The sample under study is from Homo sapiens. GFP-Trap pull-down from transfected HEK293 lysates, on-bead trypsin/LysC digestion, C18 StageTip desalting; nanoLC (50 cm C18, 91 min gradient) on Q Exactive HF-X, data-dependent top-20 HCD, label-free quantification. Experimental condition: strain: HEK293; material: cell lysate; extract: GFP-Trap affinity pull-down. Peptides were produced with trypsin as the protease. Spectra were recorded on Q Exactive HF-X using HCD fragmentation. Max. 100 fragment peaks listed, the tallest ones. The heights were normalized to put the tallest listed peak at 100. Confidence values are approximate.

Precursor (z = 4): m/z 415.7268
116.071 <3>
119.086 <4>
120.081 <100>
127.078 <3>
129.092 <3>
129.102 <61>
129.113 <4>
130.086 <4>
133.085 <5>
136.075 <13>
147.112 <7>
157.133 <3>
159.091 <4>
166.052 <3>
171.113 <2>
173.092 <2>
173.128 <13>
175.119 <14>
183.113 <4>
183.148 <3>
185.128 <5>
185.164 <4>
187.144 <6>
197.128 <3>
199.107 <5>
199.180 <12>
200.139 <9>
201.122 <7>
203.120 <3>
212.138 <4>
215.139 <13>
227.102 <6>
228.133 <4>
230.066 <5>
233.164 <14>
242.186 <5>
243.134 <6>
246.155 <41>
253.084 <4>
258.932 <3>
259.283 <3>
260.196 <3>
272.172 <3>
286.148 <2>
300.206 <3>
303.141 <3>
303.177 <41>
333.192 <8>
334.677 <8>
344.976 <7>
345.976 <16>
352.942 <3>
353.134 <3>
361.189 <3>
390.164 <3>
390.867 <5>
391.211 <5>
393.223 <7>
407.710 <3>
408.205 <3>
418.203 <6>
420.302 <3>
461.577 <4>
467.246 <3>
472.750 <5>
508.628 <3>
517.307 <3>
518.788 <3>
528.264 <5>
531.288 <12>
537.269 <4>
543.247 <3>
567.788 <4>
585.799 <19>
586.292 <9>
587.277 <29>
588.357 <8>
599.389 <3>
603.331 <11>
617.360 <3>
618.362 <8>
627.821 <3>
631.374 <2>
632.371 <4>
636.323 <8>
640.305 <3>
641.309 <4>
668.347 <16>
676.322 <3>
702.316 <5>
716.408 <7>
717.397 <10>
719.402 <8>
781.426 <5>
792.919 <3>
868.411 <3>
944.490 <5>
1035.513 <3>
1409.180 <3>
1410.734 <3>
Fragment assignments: 120.081 (imm(F)) | 129.113 (imm(R)) | 136.075 (imm(Y)) | 175.119 (y1) | 233.164 (a2) | 286.148 (y2-NH3) | 303.177 (y2) | 334.677 (y5 2+) | 390.164 (PEY internal) | 390.867 (y9 3+) | 418.203 (y3) | 467.246 (y11 3+) | 472.750 (y7 2+) | 528.264 (y8-H2O 2+) | 531.288 (y4) | 537.269 (y8 2+) | 585.799 (y9 2+) | 636.323 (y10 2+) | 640.305 (PEYLH internal) | 668.347 (y5) | 781.426 (y6) | 944.490 (y7)
Possible sequences: {"FIKTPEYLHIDQR": 0.99}
Formula: C77H118N20O21
Precursor mass error: +0.0 ppm
Bonds covered: 11 of 12
Protein's organism: Homo sapiens
Order not shown by the fragments: F1-I2